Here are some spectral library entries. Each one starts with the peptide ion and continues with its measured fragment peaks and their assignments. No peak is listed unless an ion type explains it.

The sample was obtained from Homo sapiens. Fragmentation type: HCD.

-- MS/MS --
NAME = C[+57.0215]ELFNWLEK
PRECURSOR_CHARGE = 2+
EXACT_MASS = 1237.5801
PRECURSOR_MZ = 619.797
m=86.097 h=1000 [immonium L/I]
m=102.055 h=161 [immonium E]
m=120.081 h=553 [immonium F]
m=129.102 h=437 [y1-H2O]
m=130.086 h=140 [y1-NH3]
m=133.043 h=411 [a1]
m=147.113 h=227 [y1]
m=159.092 h=108 [immonium W]
m=233.165 h=69 [int(LF-CO)]
m=258.143 h=128 [y2-H2O]
m=261.159 h=35 [int(LF)]
m=262.086 h=388 [a2]
m=272.069 h=39 [b2-H2O]
m=276.156 h=124 [y2]
m=290.080 h=524 [b2]
m=301.128 h=34 [int(NW)]
m=389.238 h=130 [y3]
m=403.164 h=156 [b3]
m=414.214 h=36 [int(NWL)]
m=575.318 h=91 [y4]
m=610.788 h=39 [p-H2O++]
m=689.364 h=161 [y5]
m=836.434 h=236 [y6]
m=949.516 h=245 [y7]
Match probability: 99%